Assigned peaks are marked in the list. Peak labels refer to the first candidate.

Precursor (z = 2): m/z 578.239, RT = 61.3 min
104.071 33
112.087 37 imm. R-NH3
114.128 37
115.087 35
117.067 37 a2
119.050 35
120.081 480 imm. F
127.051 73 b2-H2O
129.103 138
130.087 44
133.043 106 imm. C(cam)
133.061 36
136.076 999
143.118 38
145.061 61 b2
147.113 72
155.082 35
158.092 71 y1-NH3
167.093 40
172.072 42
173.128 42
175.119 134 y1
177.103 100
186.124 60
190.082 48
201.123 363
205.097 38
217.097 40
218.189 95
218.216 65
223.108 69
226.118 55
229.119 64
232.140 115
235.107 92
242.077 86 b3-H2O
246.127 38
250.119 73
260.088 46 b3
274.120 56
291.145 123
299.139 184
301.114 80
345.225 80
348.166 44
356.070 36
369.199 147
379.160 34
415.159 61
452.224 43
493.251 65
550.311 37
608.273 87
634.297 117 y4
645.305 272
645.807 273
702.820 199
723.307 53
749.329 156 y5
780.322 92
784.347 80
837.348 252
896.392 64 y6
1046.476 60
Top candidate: GSDFDC(+57.02)E(+57.02)LR
ID confidence: 50%
Other possibilities: something unlisted - 50%
Precursor neutral mass: 1154.463 Da

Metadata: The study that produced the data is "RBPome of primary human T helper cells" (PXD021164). Sample: Homo sapiens. The sample: material: CD4+ T helper cells (TH0 culture); treatment: UV crosslinking; extract: oligo-dT RNA interactome capture eluate, RNase treated. The peptides result from digestion with trypsin. How were the spectra acquired? On Q Exactive HF, using HCD.